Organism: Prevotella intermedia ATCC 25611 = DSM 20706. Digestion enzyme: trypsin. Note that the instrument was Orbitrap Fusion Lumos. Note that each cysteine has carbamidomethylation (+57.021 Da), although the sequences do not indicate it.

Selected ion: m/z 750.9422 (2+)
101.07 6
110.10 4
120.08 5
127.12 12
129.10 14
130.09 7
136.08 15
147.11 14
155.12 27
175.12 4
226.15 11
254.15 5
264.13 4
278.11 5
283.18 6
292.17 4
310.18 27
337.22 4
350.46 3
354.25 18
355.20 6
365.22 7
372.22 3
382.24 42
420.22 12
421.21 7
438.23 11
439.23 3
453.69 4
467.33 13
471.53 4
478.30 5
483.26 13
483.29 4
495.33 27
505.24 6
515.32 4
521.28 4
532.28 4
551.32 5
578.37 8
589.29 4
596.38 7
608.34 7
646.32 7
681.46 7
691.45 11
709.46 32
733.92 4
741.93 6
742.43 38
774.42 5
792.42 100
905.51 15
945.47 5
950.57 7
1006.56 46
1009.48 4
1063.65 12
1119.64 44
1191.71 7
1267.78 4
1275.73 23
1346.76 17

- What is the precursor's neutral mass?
  1499.870 Da [(m/z − 1.00728) × 2].

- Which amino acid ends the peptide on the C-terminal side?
  K = lysine.

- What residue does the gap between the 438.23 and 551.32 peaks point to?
  A gap of 113.09 fits leucine or isoleucine (L/I), residue mass 113.08.

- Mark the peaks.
  y1 +K	147.11
y2 +Y	310.18
y3 +Q	438.23
y4 +L	551.32
y5 +G	608.34
y7 +PS	792.42
y8 +L	905.51
y9 +T	1006.56
y10 +I	1119.64
y12 +GV	1275.73
y13 +A	1346.76
b1 +[Delta:H(2)C(2)]-K	155.12
b2 +A	226.15
b3 +G	283.18
b4 +V	382.24
b5 +I	495.33
b6 +T	596.38
b7 +L	709.46
b10 +PSG	950.57
b11 +L	1063.65
b12 +Q	1191.71
y1-H2O	129.10
y1-NH3	130.09
y2-H2O	292.17
y3-H2O	420.22
y3-NH3	421.21
b4-NH3	365.22
b5-NH3	478.30
b6-H2O	578.37
b7-H2O	691.45
a1	127.12
a4	354.25
a5	467.33
precursor-H2O++	741.93
precursor-NH3++	742.43
internal LPSG	355.20
internal PSGLQ	483.26
internal PSGLQY	646.32
Q immonium	101.07
Y immonium	136.08

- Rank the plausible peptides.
  [Delta:H(2)C(2)]-KAGVITLPSGLQYK (90%)